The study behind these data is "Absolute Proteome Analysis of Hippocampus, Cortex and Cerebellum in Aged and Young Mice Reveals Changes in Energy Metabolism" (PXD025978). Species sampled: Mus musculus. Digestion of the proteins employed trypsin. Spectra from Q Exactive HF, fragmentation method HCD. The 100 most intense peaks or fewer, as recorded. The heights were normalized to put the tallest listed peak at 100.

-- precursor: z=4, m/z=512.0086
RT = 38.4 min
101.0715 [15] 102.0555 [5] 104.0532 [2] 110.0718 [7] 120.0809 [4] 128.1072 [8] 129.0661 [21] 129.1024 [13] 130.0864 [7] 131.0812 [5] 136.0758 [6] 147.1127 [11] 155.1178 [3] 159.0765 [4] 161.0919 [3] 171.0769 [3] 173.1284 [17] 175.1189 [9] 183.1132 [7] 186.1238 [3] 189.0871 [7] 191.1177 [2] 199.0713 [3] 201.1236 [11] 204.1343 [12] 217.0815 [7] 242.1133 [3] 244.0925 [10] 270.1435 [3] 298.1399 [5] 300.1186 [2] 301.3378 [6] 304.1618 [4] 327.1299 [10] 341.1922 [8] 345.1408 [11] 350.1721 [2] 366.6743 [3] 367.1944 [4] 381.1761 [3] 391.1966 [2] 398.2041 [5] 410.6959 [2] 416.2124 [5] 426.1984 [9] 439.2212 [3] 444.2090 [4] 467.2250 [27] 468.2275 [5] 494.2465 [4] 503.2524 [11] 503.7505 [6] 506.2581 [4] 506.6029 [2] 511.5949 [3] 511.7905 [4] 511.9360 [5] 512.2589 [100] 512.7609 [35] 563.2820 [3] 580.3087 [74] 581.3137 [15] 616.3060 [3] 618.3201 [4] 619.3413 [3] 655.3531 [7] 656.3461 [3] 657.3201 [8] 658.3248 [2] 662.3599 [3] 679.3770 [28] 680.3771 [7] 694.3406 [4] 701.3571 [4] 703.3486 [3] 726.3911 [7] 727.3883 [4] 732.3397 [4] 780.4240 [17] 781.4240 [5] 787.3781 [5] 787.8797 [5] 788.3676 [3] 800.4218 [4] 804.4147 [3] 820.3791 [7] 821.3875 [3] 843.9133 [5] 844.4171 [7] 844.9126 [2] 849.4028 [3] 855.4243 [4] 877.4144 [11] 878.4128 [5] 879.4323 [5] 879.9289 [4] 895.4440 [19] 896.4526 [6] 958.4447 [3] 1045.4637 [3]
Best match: VTSALSREGVSCEASNIHGK
Estimated probability: 99%
Modifications: none; Elemental formula: C83H141N27O31S; Theoretical neutral mass: 2044.0008 Da; Mass error: +2.2 ppm; Cleavages seen: 13 of 19; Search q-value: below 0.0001; Source protein: Basal cell adhesion molecule (Bcam, Q9R069); Residues: 505-524; Taxon: Mus musculus; Measured neutral mass: 2044.005 Da; Order not fixed by the main ion series: V1-T2, S6-R7, E8-V10, S15-I17
Interpreted peaks: y1 = 147.1127, y2 = 204.1343, y3 = 341.1922, y6 = 655.3531, y7 = 726.3911, y8 = 855.4243, y9 = 958.4447, y10 = 1045.4637, y13³⁺ = 444.2090, y15²⁺ = 787.3781, y16²⁺ = 843.9133, y17²⁺ = 879.4323, b2 = 201.1236, y1-H2O = 129.1024, y1-NH3 = 130.0864, y2-H2O = 186.1238, b2-H2O = 183.1132, b3-H2O = 270.1435, b17-NH3²⁺ = 844.4171, a2 = 173.1284, imm E = 102.0555, imm H = 110.0718, y7 M+1 = 727.3883, y15²⁺ M+1 = 787.8797, b17-NH3²⁺ M+1 = 844.9126, y17²⁺ M+1 = 879.9289